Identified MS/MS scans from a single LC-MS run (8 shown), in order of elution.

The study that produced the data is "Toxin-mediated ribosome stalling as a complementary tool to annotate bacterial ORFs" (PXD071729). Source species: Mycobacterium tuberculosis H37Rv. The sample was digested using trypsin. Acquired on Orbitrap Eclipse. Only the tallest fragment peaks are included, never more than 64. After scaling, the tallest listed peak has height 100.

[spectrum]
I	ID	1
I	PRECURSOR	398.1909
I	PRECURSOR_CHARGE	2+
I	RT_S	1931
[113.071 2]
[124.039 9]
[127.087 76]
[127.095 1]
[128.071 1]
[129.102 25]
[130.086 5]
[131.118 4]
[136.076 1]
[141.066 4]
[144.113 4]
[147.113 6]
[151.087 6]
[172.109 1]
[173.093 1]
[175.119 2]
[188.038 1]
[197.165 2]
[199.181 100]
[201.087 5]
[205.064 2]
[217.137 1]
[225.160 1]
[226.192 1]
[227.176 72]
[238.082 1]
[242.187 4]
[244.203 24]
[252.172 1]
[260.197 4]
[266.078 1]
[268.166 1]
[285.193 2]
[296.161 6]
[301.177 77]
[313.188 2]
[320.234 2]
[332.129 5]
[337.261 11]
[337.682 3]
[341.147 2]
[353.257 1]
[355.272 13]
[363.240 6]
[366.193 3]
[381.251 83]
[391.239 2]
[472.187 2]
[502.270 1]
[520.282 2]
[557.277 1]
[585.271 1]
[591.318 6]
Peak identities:
  129.10 y1-H2O
  130.09 y1-NH3
  141.07 b2-CH4SO
  147.11 y1
  205.06 b2
  242.19 y2-H2O
  260.20 y2
  296.16 y5++
  341.15 b4-CH4SO
  366.19 parent-CH4SO++
  391.24 y3
  472.19 b5-CH4SO
  502.27 y4-H2O
  520.28 y4
  585.27 b6-CH4SO
  591.32 y5
Best candidate: GM[Oxidation]AEMLK
Match confidence: high, 90%
Formula: C32H58N8O11S2 | Precursor error: +0.8 ppm | Taxon: Mycobacterium tuberculosis

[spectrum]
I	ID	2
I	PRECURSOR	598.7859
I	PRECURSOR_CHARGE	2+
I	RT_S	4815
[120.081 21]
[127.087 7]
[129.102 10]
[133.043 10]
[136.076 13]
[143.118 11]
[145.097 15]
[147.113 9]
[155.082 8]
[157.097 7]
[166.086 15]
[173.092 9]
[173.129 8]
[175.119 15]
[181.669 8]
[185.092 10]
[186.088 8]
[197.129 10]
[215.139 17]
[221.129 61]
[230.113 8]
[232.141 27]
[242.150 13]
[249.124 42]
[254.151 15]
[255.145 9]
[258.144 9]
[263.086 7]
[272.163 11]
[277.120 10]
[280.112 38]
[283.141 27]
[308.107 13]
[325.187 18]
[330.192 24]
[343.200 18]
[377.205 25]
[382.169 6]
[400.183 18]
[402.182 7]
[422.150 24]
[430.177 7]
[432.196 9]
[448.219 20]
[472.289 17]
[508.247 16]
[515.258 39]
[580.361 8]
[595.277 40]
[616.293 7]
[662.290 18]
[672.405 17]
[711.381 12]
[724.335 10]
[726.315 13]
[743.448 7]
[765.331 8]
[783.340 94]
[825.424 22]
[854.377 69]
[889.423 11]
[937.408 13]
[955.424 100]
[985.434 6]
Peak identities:
  129.10 y1-H2O
  147.11 y1
  230.11 internal TAG
  242.15 b3
  254.15 internal GIT-H2O
  258.14 y2-H2O
  272.16 internal GIT
  325.19 b4-H2O
  343.20 b4
  377.21 y3
  508.25 y4
  595.28 y5
  726.32 y6
  765.33 y7-H2O
  783.34 y7
  854.38 y8
  937.41 y9-H2O
  955.42 y9
Best candidate: AGITAGMSMTEK
Match confidence: very high, 99%
Formula: C48H85N13O18S2 | Precursor error: -0.4 ppm | Taxon: Mycobacterium tuberculosis
Likely interfering peptide: C[Carbamidomethyl]FNIM[Oxidation]PADGR (2+, m/z 598.76): y1 175.12, y2 232.14, b2 308.11, b3 422.15, y5 515.26, y6 662.29, y8 889.42

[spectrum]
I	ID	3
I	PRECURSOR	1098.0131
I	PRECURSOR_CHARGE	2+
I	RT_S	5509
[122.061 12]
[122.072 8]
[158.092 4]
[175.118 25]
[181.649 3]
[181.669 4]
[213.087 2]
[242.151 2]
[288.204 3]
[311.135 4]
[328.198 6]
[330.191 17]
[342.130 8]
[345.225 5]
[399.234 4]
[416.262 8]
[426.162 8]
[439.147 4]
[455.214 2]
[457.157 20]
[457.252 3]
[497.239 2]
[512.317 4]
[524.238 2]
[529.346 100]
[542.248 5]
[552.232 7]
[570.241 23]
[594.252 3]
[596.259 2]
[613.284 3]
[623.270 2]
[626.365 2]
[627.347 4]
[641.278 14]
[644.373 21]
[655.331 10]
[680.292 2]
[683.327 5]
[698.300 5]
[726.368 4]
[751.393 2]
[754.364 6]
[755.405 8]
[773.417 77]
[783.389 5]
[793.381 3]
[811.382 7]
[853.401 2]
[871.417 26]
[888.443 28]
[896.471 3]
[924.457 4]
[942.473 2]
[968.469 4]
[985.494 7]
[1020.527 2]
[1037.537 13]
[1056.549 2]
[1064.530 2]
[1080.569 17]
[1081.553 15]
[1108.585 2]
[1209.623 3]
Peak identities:
  158.09 y1-NH3
  175.12 y1
  311.14 b3
  426.16 b4
  594.25 b6-H2O
  755.41 y7
  1037.54 y11
  1108.59 y12
  1209.62 y13
Best candidate: [Gln->pyro-Glu]-QAQDVSWGMTAPGGAPTPVADR
Match confidence: high, 90%
Formula: C94H143N27O32S | Precursor error: +0.2 ppm | Taxon: Mycobacterium tuberculosis

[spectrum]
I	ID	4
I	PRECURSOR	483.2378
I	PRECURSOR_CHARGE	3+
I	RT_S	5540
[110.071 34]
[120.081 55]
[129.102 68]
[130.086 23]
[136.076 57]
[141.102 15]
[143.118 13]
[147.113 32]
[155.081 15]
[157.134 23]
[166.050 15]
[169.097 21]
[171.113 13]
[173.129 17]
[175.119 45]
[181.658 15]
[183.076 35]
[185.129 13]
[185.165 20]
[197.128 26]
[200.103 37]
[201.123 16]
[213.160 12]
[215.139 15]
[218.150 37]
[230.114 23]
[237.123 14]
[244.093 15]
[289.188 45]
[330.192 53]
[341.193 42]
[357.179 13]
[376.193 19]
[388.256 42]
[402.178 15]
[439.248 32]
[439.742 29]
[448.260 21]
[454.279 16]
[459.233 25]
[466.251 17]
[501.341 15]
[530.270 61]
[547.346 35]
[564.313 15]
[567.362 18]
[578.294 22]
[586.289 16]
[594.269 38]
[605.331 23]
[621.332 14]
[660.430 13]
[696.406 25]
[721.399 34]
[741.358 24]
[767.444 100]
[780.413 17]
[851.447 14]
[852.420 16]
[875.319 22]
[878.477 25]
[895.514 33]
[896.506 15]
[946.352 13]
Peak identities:
  136.08 imm. Y
  175.12 y1
  376.19 y3
  459.23 y4-CH4SO
  530.27 y5-CH4SO
  578.29 b6
  594.27 y5
  741.36 b7
Best candidate: KTYGGAYIAM[Oxidation]NSR
Match confidence: high, 85%
Next best: another sequence or form (very low, 15%)
Formula: C62H98N18O20S | Precursor error: -0.7 ppm | Taxon: Mycobacterium tuberculosis
Likely interfering peptide: AQAELLHGK (2+, m/z 483.77): y1 147.11, b2 200.10, y3 341.19, y4 454.28, y5 567.36, y6 696.41, y7 767.44

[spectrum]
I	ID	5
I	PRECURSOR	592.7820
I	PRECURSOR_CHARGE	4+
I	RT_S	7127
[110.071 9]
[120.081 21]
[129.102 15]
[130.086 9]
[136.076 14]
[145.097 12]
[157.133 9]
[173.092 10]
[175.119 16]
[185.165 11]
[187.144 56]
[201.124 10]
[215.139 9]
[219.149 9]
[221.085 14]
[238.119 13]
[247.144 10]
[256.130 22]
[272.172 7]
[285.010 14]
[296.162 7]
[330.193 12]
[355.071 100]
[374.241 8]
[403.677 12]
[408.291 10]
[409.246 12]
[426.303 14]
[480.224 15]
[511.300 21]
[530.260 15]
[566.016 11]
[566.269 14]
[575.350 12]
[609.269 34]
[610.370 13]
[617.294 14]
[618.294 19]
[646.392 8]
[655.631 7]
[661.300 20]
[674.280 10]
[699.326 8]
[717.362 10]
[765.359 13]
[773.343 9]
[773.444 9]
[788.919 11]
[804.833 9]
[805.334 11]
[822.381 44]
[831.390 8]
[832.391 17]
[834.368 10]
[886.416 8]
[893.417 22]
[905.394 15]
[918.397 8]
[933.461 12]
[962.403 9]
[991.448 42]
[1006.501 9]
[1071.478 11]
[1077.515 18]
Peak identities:
  110.07 imm. H
  120.08 imm. F
  129.10 y1-H2O
  130.09 y1-NH3
  136.08 imm. Y
  145.10 a2
  173.09 b2
  256.13 b3-H2O
  374.24 y3
  480.22 b9++
  511.30 y4
  530.26 y9-H2O++
  566.27 y10-NH3++
  610.37 y5
  661.30 y17+++
  832.39 y14-NH3++
  933.46 y7
  991.45 y17++
  1077.52 y9
Best candidate: ATTIGDEDRNFAGSC[Carbamidomethyl]YVHVQK
Match confidence: high, 90%
Formula: C100H154N30O35S | Precursor error: +3.2 ppm | Taxon: Mycobacterium tuberculosis
Likely interfering peptide: SGWDDLVLAGGVESMSR (3+, m/z 593.62): y1 175.12, y5 609.27, b6 674.28, y7 765.36, b7 773.34, y8 822.38, y9 893.42, y10 1006.50

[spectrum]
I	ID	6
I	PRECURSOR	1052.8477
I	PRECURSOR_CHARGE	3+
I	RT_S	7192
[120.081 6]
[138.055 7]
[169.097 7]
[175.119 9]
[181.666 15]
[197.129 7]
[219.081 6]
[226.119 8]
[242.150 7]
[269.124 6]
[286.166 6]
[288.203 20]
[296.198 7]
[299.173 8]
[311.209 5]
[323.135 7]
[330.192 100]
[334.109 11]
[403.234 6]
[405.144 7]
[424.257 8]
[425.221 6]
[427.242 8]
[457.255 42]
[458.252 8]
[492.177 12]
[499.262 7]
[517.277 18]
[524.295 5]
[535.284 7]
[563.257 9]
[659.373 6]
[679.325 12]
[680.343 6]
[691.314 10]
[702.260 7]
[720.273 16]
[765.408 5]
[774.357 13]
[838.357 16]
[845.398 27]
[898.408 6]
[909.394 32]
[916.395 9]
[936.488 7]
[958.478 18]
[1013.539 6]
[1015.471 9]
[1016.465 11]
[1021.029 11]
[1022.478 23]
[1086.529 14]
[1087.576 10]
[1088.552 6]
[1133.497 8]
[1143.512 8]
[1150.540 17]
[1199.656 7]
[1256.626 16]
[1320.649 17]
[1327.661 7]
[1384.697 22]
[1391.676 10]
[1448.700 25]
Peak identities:
  175.12 y1
  219.08 b2
  226.12 internal GPA
  242.15 internal GAI
  269.12 internal NGP
  288.20 y2
  296.20 internal PVV
  299.17 internal AIN
  334.11 b3
  403.23 y3
  405.14 b4
  424.26 internal PVVGA
  425.22 internal PMPV
  427.24 internal MPVV
  492.18 b5
  524.30 internal PMPVV
  563.26 y4
  691.31 y5
  702.26 b7-H2O
  720.27 b7
  774.36 y6-CH4SO
  838.36 y6
  845.40 y7-CH4SO
  909.39 y7
  916.40 b9
  958.48 y8-CH4SO
  1015.47 b10
  1022.48 y8
  1133.50 y9-NH3
  1143.51 b12
  1150.54 y9
  1256.63 b13
  1320.65 y11
  1384.70 y13-CH4SO
  1391.68 y12
  1448.70 y13
Best candidate: AM[Oxidation]DASPMPVVGAINGPAIGAGLQLAM[Oxidation]QC[Carbamidomethyl]DLR
Match confidence: very high, 99%
Formula: C132H222N38O43S4 | Precursor error: -0.7 ppm | Taxon: Mycobacterium tuberculosis

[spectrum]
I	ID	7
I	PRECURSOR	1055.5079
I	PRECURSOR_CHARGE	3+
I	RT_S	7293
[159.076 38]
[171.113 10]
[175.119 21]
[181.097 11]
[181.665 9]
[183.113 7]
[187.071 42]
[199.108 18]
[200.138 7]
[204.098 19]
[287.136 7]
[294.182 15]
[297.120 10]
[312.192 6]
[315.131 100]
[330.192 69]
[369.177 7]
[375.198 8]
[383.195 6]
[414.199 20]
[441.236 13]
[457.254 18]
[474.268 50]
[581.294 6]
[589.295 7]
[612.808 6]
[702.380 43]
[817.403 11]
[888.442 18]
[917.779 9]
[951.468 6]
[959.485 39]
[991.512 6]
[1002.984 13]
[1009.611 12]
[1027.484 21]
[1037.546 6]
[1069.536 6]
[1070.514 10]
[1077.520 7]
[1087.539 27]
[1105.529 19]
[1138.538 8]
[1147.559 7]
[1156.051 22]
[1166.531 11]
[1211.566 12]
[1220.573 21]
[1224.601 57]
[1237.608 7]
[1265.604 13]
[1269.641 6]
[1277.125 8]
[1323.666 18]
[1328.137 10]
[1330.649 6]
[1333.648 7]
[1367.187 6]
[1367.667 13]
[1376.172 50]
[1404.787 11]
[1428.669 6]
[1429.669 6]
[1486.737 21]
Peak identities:
  159.08 a2
  171.11 internal VA
  175.12 y1
  181.10 internal PT-H2O
  187.07 b2
  199.11 internal PT
  287.14 a3
  294.18 internal PTI-H2O
  297.12 b3-H2O
  312.19 internal PTI
  315.13 b3
  375.20 y3
  414.20 b4
  441.24 internal PTIE
  474.27 y4
  589.30 y5
  612.81 y11++
  702.38 y6
  817.40 y7
  888.44 y8
  959.49 y9
  1027.48 y18++
  1069.54 y10-H2O
  1070.51 y10-NH3
  1087.54 y10
  1105.53 y20++
  1156.05 y21++
  1211.57 y22-H2O++
  1220.57 y22++
  1224.60 y11
  1265.60 b13-NH3
  1277.13 y23++
  1323.67 y12
  1367.67 y25-NH3++
  1376.17 y25++
  1486.74 y13
Best candidate: DAQVPTIETGVGNC[Carbamidomethyl]HVYVHQAADLDVAER
Match confidence: very high, 99%
Formula: C134H210N40O47S | Precursor error: +0.8 ppm | Taxon: Mycobacterium tuberculosis

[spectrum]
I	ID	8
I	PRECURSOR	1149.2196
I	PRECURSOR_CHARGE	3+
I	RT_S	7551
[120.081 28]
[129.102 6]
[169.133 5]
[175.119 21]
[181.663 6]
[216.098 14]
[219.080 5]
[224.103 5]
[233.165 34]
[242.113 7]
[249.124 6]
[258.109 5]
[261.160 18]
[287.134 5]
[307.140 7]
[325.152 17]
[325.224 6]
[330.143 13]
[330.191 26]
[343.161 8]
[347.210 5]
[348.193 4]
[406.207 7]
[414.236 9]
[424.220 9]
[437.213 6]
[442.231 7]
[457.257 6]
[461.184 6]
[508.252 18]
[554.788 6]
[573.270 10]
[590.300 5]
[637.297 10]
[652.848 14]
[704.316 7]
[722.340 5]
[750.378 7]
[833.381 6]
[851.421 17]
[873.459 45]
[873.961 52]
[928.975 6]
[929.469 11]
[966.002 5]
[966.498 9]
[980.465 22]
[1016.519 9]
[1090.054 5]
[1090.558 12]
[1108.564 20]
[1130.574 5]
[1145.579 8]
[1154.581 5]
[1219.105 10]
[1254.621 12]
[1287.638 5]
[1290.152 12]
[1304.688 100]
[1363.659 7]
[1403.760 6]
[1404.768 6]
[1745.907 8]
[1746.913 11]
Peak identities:
  120.08 imm. F
  175.12 y1
  216.10 internal SQ
  219.08 internal M[Oxidation]A
  224.10 internal PGS-H2O
  233.17 a2
  242.11 internal PGS
  249.12 internal FT
  258.11 internal EQ
  261.16 b2
  287.13 internal TGQ
  325.22 internal PVK
  330.14 internal SQN
  343.16 internal PGST
  348.19 b3
  437.21 y3
  442.23 internal PGSTV
  461.18 internal SQNM
  508.25 y4
  554.79 y9++
  573.27 b5-NH3
  590.30 b5
  637.30 y5
  652.85 y11++
  704.32 b6-NH3
  750.38 y6
  851.42 y7
  873.46 y16++
  873.96 y16++ iso1
  928.98 y17-NH3++
  929.47 y17-NH3++ iso1
  966.00 y18++
  966.50 y18++ iso1
  980.47 y8
  1016.52 y19++
  1090.05 y20++
  1090.56 y9-H2O
  1108.56 y9
  1145.58 y21-NH3++
  1304.69 y11
  1403.76 y12
  1404.77 y12 iso1
  1745.91 y16
  1746.91 y16 iso1
Best candidate: FLSQNMM[Oxidation]AAEQFTGQPGSTVPVKETIEAFDR
Match confidence: high, 85%
Next best: FLSQNM[Oxidation]MAAEQFTGQPGSTVPVKETIEAFDR (very low, 15%)
The site of the modification is ambiguous.
Formula: C150H233N39O50S2 | Precursor error: +1.2 ppm | Taxon: Mycobacterium tuberculosis